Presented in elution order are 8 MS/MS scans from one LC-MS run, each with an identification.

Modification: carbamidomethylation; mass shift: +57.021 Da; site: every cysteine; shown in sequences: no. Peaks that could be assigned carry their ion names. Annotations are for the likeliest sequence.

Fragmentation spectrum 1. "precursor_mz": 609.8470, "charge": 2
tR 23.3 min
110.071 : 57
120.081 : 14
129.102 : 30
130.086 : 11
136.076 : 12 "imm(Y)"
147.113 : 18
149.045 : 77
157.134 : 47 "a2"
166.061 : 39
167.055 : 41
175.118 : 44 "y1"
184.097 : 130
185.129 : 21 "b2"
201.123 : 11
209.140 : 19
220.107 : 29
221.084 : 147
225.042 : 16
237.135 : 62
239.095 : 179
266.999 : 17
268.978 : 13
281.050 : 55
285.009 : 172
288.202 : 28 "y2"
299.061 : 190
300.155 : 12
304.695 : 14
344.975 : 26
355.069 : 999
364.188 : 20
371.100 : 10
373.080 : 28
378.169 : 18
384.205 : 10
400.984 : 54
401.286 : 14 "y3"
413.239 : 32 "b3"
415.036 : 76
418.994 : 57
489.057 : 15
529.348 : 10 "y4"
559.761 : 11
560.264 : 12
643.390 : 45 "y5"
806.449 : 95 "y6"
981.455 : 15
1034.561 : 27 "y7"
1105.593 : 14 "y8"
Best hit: LAK(+100.02)YNQILR (90%)
Intensity explained: 13% | Source protein: Alpha-enolase (Eno1, P17182)

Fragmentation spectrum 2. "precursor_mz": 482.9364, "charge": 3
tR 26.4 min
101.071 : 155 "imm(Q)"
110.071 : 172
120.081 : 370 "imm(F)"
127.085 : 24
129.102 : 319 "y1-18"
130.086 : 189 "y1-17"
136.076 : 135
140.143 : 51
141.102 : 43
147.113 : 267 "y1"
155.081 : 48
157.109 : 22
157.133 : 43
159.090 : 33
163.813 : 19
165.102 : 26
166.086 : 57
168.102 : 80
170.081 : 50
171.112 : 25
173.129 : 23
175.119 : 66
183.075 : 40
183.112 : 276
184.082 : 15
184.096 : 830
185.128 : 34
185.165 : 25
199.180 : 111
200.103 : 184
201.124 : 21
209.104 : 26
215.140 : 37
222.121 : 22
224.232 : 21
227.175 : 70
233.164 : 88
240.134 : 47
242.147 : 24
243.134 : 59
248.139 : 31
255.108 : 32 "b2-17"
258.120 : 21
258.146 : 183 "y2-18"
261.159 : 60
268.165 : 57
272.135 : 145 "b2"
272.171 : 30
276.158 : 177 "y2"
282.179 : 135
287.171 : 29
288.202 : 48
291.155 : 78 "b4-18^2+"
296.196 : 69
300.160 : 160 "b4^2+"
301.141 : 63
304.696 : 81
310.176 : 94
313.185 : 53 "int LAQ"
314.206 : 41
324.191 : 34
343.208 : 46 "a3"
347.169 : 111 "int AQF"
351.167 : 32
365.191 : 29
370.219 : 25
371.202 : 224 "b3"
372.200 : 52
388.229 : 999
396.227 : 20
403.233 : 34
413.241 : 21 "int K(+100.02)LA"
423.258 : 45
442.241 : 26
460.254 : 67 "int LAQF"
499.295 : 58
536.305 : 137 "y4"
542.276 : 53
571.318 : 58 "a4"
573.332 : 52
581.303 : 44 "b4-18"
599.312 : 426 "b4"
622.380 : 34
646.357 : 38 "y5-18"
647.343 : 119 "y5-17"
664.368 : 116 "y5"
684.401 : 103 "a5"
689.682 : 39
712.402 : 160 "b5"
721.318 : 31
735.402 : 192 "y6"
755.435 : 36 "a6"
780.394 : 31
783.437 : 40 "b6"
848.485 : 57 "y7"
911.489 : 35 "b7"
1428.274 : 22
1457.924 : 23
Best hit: RDVK(+100.02)LAQFIEK (99%)
Intensity explained: 44% | Source protein: Pterin-4-alpha-carbinolamine dehydratase 2 (Pcbd2, Q9CZL5)

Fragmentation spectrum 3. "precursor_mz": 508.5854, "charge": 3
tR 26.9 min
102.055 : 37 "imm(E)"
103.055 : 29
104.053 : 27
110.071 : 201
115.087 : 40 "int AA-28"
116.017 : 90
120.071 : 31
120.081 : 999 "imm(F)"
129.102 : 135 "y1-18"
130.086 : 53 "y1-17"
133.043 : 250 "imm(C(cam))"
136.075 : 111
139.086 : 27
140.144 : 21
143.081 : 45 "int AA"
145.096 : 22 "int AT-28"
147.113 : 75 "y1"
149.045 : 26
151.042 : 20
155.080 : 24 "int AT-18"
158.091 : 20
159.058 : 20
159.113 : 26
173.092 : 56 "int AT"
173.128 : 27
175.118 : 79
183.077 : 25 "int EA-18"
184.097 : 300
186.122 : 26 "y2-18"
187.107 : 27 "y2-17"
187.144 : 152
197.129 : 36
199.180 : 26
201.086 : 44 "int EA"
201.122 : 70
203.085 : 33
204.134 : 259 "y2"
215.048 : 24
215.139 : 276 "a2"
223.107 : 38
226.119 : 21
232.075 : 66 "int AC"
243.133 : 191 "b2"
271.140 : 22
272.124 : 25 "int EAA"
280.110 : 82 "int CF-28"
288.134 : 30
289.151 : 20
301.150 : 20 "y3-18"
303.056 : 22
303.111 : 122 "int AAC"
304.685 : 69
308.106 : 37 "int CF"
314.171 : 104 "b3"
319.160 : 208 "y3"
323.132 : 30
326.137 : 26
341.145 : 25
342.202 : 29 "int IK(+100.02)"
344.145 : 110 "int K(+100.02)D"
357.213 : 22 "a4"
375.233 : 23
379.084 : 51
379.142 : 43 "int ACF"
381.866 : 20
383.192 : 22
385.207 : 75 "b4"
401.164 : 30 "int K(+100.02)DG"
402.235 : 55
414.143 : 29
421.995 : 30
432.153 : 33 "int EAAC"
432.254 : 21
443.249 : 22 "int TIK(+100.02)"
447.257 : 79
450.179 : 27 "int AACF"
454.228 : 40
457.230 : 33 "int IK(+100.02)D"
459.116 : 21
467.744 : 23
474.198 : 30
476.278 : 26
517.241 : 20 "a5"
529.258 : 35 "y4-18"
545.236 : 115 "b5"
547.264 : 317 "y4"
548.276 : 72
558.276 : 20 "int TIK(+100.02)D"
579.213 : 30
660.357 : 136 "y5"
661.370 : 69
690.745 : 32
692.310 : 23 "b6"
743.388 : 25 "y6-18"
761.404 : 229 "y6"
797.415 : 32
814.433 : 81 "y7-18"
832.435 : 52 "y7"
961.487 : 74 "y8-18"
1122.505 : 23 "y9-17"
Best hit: IEAACFATIK(+100.02)DGK (99%)
Intensity explained: 67% | Source protein: Isocitrate dehydrogenase [NAD] subunit alpha, mitochondrial (Idh3a, Q9D6R2)

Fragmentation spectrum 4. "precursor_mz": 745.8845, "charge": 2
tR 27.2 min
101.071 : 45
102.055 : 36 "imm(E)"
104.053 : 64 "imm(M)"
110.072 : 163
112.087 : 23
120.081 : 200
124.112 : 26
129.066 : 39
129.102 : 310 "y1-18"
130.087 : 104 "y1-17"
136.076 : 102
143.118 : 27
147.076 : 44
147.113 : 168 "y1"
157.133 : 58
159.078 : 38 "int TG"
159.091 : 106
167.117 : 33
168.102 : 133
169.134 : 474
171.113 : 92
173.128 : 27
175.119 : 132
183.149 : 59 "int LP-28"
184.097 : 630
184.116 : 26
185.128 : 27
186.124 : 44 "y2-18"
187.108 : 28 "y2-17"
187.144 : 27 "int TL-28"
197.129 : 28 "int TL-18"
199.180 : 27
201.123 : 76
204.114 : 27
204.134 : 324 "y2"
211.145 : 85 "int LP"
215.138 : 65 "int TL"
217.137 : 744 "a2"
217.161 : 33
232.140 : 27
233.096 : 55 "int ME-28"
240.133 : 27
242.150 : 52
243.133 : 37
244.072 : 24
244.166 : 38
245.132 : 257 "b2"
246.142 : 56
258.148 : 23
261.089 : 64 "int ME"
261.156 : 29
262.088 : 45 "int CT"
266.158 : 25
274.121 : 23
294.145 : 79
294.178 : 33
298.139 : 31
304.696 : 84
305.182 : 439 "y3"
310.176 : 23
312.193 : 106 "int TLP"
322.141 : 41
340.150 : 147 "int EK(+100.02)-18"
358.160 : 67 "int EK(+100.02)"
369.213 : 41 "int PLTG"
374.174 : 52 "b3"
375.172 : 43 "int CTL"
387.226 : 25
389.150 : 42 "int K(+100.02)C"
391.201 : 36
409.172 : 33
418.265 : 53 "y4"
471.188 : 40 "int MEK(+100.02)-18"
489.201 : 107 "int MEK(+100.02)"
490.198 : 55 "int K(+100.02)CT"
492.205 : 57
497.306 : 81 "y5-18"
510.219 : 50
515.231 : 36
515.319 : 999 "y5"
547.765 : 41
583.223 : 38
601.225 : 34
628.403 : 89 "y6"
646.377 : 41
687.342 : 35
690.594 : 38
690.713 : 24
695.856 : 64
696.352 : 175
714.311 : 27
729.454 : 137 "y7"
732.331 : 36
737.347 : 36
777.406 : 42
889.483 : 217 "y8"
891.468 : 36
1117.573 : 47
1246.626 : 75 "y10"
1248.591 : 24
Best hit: IMEK(+100.02)CTLPLTGK (99%)
Intensity explained: 56% | Source protein: Succinyl-CoA:3-ketoacid coenzyme A transferase 1, mitochondrial (Oxct1, Q9D0K2)

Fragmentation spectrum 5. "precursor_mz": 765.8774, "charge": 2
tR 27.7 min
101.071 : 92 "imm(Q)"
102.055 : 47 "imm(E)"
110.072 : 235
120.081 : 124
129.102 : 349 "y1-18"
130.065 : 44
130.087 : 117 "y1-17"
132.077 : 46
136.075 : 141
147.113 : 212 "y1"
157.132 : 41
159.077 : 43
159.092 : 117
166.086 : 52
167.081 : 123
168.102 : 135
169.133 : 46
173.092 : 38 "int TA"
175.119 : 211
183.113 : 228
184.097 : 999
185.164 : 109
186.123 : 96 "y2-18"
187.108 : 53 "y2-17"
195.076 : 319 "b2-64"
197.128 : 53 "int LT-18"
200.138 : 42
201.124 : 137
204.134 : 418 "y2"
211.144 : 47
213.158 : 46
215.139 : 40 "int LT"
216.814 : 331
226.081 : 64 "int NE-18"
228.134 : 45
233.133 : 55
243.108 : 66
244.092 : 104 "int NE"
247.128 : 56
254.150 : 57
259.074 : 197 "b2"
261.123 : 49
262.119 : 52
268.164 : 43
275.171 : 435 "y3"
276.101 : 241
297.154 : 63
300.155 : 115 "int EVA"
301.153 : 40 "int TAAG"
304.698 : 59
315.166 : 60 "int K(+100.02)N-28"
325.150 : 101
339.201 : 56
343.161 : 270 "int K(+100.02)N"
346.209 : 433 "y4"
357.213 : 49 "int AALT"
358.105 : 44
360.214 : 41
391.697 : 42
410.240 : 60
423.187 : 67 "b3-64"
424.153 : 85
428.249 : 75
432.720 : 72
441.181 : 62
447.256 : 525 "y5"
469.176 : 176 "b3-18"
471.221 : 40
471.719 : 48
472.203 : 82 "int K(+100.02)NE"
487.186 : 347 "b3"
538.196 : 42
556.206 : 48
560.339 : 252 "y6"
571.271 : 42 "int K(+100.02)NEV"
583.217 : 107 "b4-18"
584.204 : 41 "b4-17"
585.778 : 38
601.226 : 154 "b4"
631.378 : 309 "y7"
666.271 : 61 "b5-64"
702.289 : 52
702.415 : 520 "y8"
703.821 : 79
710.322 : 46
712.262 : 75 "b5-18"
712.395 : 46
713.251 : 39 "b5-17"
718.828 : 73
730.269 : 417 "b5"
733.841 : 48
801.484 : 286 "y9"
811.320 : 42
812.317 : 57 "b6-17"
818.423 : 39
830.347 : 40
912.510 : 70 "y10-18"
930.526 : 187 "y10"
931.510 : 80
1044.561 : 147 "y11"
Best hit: (-17.03)-QM(+15.99)K(+100.02)NEVAALTAAGK (99%)
Intensity explained: 58% | Source protein: ATP synthase F(1) complex subunit gamma, mitochondrial (Atp5f1c, Q91VR2)

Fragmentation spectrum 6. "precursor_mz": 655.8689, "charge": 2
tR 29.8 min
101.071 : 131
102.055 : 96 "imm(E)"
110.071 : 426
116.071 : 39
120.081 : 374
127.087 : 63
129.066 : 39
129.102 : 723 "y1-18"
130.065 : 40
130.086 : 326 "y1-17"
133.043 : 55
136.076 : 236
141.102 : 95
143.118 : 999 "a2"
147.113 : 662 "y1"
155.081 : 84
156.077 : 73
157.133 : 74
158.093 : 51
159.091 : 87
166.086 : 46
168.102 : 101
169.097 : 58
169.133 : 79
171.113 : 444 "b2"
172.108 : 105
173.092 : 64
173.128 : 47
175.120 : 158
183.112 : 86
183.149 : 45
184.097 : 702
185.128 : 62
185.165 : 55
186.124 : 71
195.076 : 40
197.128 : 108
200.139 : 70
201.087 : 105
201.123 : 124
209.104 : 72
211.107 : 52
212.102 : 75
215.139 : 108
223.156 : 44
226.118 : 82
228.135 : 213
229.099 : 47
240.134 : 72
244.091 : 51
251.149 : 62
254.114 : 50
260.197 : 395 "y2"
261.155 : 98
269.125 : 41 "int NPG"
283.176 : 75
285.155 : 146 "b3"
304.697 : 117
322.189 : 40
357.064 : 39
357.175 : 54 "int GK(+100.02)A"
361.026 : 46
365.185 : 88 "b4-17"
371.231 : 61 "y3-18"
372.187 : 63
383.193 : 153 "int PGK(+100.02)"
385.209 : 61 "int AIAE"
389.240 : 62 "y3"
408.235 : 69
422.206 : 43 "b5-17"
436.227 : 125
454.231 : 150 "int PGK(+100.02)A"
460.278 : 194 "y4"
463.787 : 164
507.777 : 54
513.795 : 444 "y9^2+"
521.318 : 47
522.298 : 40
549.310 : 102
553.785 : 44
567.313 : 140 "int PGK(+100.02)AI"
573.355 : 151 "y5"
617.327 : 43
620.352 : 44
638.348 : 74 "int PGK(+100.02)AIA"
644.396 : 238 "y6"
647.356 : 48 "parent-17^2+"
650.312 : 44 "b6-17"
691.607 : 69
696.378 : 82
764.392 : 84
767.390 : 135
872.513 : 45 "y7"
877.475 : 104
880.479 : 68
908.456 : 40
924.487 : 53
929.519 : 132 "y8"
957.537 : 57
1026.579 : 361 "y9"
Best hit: GLNPGK(+100.02)AIAEIK (99%)
Intensity explained: 48% | Source protein: Succinate dehydrogenase [ubiquinone] iron-sulfur subunit, mitochondrial (Sdhb, Q9CQA3)

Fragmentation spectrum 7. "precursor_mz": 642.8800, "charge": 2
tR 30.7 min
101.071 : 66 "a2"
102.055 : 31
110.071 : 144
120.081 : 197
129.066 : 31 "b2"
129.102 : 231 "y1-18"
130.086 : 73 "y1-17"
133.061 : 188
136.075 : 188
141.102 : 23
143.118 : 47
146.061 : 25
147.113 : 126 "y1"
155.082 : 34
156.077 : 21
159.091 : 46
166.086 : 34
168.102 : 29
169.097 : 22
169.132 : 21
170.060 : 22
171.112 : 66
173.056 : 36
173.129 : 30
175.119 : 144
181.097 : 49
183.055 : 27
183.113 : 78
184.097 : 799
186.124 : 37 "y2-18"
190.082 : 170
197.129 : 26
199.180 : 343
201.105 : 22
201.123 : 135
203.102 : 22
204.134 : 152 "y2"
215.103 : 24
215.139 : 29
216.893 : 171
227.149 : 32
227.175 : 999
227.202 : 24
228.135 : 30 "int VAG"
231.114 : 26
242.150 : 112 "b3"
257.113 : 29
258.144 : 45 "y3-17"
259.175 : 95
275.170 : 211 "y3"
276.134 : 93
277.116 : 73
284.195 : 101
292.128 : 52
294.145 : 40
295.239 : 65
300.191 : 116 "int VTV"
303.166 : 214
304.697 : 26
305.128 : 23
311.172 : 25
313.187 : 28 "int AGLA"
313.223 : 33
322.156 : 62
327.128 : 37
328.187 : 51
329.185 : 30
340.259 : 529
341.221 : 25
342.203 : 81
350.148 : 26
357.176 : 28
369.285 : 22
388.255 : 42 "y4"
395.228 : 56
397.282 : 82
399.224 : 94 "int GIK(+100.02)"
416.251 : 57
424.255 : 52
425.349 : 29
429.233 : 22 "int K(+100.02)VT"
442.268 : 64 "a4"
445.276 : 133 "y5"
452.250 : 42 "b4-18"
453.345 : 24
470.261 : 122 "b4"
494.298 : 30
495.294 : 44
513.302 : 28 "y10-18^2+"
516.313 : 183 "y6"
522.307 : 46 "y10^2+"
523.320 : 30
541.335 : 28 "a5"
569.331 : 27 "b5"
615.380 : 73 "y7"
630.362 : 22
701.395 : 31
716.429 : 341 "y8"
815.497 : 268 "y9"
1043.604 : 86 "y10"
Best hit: AGIK(+100.02)VTVAGLAGK (99%)
Intensity explained: 30% | Source protein: Parkinson disease protein 7 homolog (Park7, Q99LX0)

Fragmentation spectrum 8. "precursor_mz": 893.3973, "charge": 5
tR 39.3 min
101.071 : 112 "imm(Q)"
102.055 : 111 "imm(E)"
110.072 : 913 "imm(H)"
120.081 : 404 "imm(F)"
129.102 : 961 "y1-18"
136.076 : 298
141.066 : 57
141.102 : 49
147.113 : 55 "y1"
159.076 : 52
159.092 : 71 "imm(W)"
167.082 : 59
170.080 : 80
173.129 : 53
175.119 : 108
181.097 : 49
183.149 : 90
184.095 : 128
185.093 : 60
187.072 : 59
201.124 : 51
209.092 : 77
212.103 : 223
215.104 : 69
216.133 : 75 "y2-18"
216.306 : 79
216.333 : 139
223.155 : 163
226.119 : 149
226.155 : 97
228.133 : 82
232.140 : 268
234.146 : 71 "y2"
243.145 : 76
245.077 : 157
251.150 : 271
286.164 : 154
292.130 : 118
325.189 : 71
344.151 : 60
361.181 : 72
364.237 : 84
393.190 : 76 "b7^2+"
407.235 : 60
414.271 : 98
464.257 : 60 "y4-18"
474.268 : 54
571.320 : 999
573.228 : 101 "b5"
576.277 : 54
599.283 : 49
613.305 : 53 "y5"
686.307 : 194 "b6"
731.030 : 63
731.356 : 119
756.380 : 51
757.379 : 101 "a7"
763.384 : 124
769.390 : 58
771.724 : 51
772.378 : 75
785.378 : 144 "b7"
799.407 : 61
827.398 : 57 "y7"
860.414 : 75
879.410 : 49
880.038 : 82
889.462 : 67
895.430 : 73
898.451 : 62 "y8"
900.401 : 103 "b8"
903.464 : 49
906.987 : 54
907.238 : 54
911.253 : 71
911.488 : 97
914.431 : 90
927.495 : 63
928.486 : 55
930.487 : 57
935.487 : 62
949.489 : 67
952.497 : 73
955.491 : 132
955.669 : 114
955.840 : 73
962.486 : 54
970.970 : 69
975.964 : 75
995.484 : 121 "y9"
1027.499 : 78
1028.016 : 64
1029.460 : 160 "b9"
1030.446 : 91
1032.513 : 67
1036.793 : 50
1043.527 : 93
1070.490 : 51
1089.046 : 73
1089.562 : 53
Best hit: HGCAFLVDEVQTGGGCTGK(+100.02)FWAHEHWGLDDPADVMTFSK (90%)
Intensity explained: 34% | Source protein: 4-aminobutyrate aminotransferase, mitochondrial (Abat, P61922)

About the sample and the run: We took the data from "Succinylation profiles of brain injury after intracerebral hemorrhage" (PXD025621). Organism of origin: Mus musculus. The study asks how lysine succinylation of brain proteins changes after intracerebral hemorrhage in mice. Hemorrhage was induced by collagenase injection into the left striatum, with saline-injected sham controls. Brain tissue was taken 3 days later for label-free quantitative succinylproteomics, with three biological replicates per group. Sample conditions: strain: C57BL/6; material: brain tissue; treatment: sham (saline injection); time: 3 days after surgery; extract: succinyllysine-enriched peptides. Proteolysis was carried out with trypsin. The instrument was Q Exactive HF, and the fragmentation method was HCD.